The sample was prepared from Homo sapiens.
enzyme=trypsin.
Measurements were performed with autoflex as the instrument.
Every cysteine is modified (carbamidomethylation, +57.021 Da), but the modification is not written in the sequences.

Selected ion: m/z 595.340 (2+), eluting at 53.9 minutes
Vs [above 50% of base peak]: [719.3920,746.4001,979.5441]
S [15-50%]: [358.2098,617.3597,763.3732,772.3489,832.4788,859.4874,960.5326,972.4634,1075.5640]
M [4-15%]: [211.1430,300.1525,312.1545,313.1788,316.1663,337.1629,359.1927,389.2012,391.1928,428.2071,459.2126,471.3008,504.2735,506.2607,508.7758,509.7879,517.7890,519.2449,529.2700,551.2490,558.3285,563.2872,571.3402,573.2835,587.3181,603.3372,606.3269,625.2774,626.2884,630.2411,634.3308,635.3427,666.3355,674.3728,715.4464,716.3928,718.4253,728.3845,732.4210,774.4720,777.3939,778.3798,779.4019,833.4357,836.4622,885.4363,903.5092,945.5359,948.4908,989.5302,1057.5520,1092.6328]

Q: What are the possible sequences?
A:
* PIFISGTIVDK: confident, 99%

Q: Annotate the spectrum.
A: b2 at 211.1430 | b3 at 358.2098 | internal ISGT at 359.1927 | b4 at 471.3008 | b5 at 558.3285 | b7 at 716.3928 | y7 at 719.3920 | y8 at 832.4788 | y9 at 979.5441 | y10 at 1092.6328